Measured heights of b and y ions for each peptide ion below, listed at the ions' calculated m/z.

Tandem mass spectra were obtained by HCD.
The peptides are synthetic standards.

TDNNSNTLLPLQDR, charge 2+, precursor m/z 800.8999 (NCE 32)
-----
x=175.119 y=9 = y1
x=217.082 y=4 = b2
x=290.146 y=4 = y2
x=331.125 y=2 = b3
x=418.204 y=4 = y3
x=445.168 y=3 = b4
x=531.289 y=2 = y4
x=532.200 y=3 = b5
x=628.341 y=100 = y5
x=646.243 y=1 = b6
x=741.425 y=32 = y6
x=747.290 y=1 = b7
x=854.509 y=18 = y7
x=860.374 y=1 = b8
x=955.557 y=14 = y8
x=1069.600 y=13 = y9
x=1156.632 y=11 = y10
x=1270.675 y=4 = y11
-----

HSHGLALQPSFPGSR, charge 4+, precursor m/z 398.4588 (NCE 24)
-----
x=175.119 y=4 = y1
x=208.616 y=40 = y4^2
x=210.093 y=1 = b4^2
x=225.098 y=1 = b2
x=262.151 y=1 = y2
x=266.635 y=4 = b5^2
x=282.150 y=6 = y5^2
x=302.154 y=20 = b6^2
x=319.172 y=16 = y3
x=343.514 y=3 = b10^3
x=358.696 y=27 = b7^2
x=374.193 y=5 = y7^2
x=392.537 y=1 = b11^3
x=416.225 y=100 = y4
x=419.179 y=2 = b4
x=422.725 y=70 = b8^2
x=471.251 y=2 = b9^2
x=514.767 y=3 = b10^2
x=532.263 y=5 = b5
x=563.294 y=22 = y5
x=603.300 y=16 = b6
x=650.326 y=4 = y6
x=716.384 y=15 = b7
x=747.378 y=5 = y7
x=844.442 y=16 = b8
-----

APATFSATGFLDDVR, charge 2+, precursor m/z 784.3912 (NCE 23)
-----
x=169.097 y=18 = b2
x=175.119 y=9 = y1
x=240.134 y=19 = b3
x=274.187 y=100 = y2
x=341.182 y=27 = b4
x=389.214 y=10 = y3
x=488.250 y=24 = b5
x=504.241 y=12 = y4
x=575.282 y=13 = b6
x=614.304 y=2 = y11^2
x=617.325 y=10 = y5
x=646.320 y=16 = b7
x=664.828 y=4 = y12^2
x=700.346 y=5 = y13^2
x=747.367 y=15 = b8
x=748.873 y=47 = y14^2
x=764.394 y=13 = y6
x=804.389 y=6 = b9
x=821.415 y=42 = y7
x=922.463 y=43 = y8
x=951.457 y=4 = b10
x=993.500 y=27 = y9
x=1064.541 y=3 = b11
x=1080.532 y=61 = y10
x=1179.568 y=3 = b12
x=1227.600 y=31 = y11
x=1294.595 y=31 = b13
x=1328.648 y=17 = y12
x=1393.663 y=2 = b14
x=1399.685 y=11 = y13
-----

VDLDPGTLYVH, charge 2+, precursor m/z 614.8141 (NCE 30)
-----
x=156.077 y=9 = y1
x=215.103 y=41 = b2
x=255.145 y=7 = y2
x=328.187 y=10 = b3
x=393.711 y=39 = y7^2
x=418.208 y=10 = y3
x=443.214 y=22 = b4
x=451.224 y=3 = y8^2
x=531.293 y=5 = y4
x=597.288 y=1 = b6
x=632.340 y=8 = y5
x=689.362 y=10 = y6
x=786.414 y=100 = y7
x=811.420 y=1 = b8
x=901.441 y=17 = y8
x=974.483 y=1 = b9
x=1014.525 y=8 = y9
x=1129.552 y=7 = y10
-----

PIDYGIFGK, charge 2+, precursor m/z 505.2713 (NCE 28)
-----
x=147.113 y=9 = y1
x=204.134 y=15 = y2
x=211.144 y=18 = b2
x=261.158 y=1 = y5^2
x=326.171 y=18 = b3
x=351.203 y=34 = y3
x=464.287 y=1 = y4
x=489.234 y=3 = b4
x=521.308 y=12 = y5
x=546.256 y=7 = b5
x=659.340 y=4 = b6
x=684.372 y=28 = y6
x=799.398 y=100 = y7
x=912.483 y=42 = y8
-----